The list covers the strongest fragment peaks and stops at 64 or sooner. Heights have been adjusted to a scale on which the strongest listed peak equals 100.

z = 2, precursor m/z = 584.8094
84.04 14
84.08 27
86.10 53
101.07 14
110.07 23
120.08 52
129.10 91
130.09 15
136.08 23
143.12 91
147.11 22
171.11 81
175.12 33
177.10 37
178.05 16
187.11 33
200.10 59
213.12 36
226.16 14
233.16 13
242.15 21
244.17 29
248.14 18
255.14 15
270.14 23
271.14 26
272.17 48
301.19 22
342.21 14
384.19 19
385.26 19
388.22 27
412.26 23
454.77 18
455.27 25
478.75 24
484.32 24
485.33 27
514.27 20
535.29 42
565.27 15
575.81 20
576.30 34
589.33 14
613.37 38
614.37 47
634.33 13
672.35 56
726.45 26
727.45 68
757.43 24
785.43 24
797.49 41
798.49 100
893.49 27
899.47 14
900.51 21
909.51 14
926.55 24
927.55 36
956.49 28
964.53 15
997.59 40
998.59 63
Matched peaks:
y1	147.11
y2	244.17
y3	301.19
y4	388.22
y5	535.29
y6	672.35
y7	785.43
y8	899.47
y9	956.49
y9(2+)	478.75
y10(2+)	514.27
b2	213.12
b3	270.14
b4	384.19
b6	634.33
y1-H2O	129.10
y1-NH3	130.09
y2-H2O	226.16
a3	242.15
precursor-H2O(2+)	575.81
precursor-NH3(2+)	576.30
K-NH3 immonium	84.08
L/I immonium	86.10
H immonium	110.07
F immonium	120.08
Call: (fo)-LAGNLHFSGPK
Estimated confidence: 90%
Runners-up: none close
Mods: formylation on the N-terminus; Precursor mass error: +0.5 ppm; Matched intensity: 37%; Cleavages seen: 10 of 10; Observed mass: 1167.604 Da

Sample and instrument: Origin (species): Mus musculus. The digesting enzyme was trypsin. Spectra were recorded on Orbitrap Eclipse using HCD fragmentation.